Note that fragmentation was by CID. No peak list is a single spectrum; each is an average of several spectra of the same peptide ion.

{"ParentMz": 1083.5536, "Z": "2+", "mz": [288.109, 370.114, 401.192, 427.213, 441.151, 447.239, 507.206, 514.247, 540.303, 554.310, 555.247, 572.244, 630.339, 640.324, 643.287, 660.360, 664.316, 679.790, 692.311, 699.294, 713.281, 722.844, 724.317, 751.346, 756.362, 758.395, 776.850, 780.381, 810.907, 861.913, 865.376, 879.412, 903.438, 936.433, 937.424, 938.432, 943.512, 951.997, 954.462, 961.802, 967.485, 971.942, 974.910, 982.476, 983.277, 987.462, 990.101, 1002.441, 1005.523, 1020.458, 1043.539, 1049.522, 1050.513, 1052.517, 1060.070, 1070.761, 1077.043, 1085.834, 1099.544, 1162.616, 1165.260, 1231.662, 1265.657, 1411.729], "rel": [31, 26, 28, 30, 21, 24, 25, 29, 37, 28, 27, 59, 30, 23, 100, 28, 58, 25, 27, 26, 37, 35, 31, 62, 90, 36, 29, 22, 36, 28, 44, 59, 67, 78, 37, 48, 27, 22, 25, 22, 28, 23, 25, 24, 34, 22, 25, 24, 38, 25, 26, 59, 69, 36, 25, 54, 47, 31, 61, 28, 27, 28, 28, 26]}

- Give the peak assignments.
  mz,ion
643.29,b6
756.36,b7
936.43,y9
1050.51,y10 M+1
903.44,b8
751.35,y7
1099.54,b10-H2O
1049.52,y10
572.24,b5
879.41,y8
664.32,y6
937.42,y9 M+1
1162.62,y11
370.11,b3-H2O
954.46,y18²⁺
441.15,b4-H2O

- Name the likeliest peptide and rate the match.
  EEEALALFTLIGQSAM[Oxidation]EIGK
Confidence in the match: firm
Alternative assignments: n/a

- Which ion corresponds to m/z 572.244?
  What appears at m/z 572.244 is b5, namely the first 5 residues (EEEAL), charge 1+.